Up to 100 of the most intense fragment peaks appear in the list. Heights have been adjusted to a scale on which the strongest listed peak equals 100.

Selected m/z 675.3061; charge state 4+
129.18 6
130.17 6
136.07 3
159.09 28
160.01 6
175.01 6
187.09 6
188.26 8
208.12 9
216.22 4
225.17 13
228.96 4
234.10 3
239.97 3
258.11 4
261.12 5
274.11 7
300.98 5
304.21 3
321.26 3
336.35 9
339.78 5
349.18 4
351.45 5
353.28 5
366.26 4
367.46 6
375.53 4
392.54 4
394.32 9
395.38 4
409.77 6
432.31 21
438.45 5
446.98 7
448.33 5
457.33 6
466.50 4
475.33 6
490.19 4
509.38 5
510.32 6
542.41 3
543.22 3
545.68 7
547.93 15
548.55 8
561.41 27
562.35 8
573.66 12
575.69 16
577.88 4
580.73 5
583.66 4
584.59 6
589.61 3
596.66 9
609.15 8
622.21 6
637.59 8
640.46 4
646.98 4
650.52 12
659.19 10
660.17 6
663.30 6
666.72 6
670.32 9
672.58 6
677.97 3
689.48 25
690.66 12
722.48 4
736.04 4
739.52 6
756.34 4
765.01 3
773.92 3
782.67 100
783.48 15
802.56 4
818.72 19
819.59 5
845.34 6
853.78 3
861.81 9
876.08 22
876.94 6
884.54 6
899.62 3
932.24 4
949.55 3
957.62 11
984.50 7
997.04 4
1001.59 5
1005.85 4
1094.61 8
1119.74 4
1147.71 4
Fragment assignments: 304.21 y2 +ER, 432.31 y3 +Q, 561.41 y4 +E, 689.48 y5 +Q, 949.55 y7 +ME, 225.17 b2 +SH, 353.28 b3 +K, 573.66 b11^2, 782.67 b15^2, 336.35 b3-17 or y5-18^2, 159.09 Imm-W, 562.35 y4+i, 690.66 y5+i
Putative peptide: SHKIGEVHEGAATMDWMEQEQER, 99%
Molecular formula: C112H172N34O40S2
Monoisotopic mass: 2697.1911 Da
Error: +1.5 ppm
Backbone bonds with an ion: 9 of 22
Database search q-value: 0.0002
Observed mass: 2697.195 Da
Residues whose order the peaks leave open: S1-H2, I4-A11, A12-D15, M17-E18, E22-R23

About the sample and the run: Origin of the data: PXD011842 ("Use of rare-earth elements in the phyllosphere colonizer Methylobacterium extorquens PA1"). The sample was obtained from Methylorubrum extorquens PA1. Sample conditions: strain: PA1; material: bacterial cells. Digestion protease: trypsin. Which instrument and fragmentation? Orbitrap Fusion and HCD. Fragment tolerance: 0.5 m/z.